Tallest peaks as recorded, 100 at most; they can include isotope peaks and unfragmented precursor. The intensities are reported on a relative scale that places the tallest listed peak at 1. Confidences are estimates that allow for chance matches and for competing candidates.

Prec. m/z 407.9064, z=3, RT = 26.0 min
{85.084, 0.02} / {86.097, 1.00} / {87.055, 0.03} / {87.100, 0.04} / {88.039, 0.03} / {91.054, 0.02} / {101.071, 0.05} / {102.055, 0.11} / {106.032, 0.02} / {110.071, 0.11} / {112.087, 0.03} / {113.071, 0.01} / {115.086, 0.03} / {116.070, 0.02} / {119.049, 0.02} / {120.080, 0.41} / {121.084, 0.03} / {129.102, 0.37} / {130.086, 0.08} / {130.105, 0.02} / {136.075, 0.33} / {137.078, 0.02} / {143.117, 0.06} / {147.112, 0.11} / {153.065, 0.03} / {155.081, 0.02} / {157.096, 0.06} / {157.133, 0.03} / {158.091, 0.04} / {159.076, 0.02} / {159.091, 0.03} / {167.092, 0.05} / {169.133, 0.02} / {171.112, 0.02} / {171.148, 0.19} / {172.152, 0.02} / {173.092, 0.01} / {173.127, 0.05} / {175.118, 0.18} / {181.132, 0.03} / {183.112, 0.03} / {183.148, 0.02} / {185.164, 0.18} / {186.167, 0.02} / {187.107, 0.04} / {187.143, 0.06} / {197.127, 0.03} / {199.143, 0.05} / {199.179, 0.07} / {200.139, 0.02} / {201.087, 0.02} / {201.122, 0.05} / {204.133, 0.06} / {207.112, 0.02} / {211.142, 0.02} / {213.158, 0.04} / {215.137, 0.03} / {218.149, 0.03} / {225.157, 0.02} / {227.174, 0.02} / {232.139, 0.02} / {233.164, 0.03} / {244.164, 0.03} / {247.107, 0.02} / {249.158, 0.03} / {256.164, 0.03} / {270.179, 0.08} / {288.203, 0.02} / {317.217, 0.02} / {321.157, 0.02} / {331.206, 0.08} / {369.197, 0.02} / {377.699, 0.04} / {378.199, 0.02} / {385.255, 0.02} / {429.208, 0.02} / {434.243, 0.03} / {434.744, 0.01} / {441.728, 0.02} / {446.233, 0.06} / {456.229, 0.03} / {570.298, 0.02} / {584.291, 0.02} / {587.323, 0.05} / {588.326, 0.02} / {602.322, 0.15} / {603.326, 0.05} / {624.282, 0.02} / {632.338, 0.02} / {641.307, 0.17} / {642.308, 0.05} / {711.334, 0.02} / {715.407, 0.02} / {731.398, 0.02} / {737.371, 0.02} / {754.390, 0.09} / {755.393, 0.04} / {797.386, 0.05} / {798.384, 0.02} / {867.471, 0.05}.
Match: VVGVLLGQSH[Carbamidomethyl]R (prob. 0.75)
Peaks accounted for: 86.10 L/I immonium; 171.15 a2; 175.12 y1; 641.31 y5; 110.07 H immonium; 754.39 y6; 270.18 internal GVL; 101.07 Q immonium; 642.31 y5 isotope; 867.47 y7; 199.14 b2; 87.10 L/I immonium isotope; 755.39 y6 isotope; 377.70 y6(2+); 158.09 y1-NH3; 456.23 y3; 256.16 b3; 112.09 R-NH3 immonium; 434.24 y7(2+); 181.13 b2-H2O; 624.28 y5-NH3; 584.29 y4; 172.15 a2 isotope; 378.20 y6(2+) isotope; 369.20 y2; 321.16 y5(2+); 737.37 y6-NH3; 434.74 y7(2+) isotope

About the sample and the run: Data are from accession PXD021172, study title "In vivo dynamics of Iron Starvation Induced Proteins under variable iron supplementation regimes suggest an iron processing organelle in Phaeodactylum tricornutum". The biological material was derived from Phaeodactylum tricornutum. The sample: material: cells. The digesting enzyme was trypsin. For these measurements the instrument was Q Exactive Plus.